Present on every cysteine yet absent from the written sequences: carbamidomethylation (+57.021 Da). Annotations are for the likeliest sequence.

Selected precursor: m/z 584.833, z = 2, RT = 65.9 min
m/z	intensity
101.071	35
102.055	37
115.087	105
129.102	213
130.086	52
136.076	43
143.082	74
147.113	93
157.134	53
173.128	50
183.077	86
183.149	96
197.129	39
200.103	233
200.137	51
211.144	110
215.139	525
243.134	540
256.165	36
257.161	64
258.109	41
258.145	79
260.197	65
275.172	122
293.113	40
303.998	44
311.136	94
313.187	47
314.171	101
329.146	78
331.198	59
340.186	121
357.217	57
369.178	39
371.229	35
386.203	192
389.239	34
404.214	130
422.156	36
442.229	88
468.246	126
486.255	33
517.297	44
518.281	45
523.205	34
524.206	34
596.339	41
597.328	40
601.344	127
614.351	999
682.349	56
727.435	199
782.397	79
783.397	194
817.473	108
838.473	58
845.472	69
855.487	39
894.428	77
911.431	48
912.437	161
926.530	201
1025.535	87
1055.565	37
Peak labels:
mz,ion
101.071,Q immonium
102.055,E immonium
129.102,y1-H2O
130.086,y1-NH3
147.113,y1
183.149,internal IP-CO
200.103,internal AQ
211.144,internal IP
215.139,a2
243.134,b2
257.161,y2-H2O
258.109,internal EQ
258.145,y2-NH3
275.172,y2
311.136,internal EAQ-H2O
313.187,internal AQI
314.171,b3
329.146,internal EAQ
340.186,internal PIE
386.203,y3-H2O
404.214,y3
442.229,b4
468.246,internal PIEQ
517.297,y4
596.339,y5-H2O
597.328,y5-NH3
614.351,y5
727.435,y6
838.473,y7-NH3
855.487,y7
926.530,y8
1055.565,y9
Peptide call: LEAQIPIEQK
Match confidence: 99%
Modifications: none; Elemental formula: C52H89N13O17; Matched intensity: 70%; Backbone bonds with an ion: 9 of 9; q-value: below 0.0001; Protein match: Dephospho-CoA kinase (coaE, A0AAI8MLY0); Precursor neutral mass: 1167.651 Da; Residues whose order the peaks leave open: none

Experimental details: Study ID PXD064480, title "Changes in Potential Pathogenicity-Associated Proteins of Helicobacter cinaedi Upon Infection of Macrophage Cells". Biological source: Helicobacter cinaedi CCUG 18818 = ATCC BAA-847. Sample details: strain: ATCC BAA-847. Digestion of the proteins employed trypsin. Instrument of acquisition: Q Exactive HF.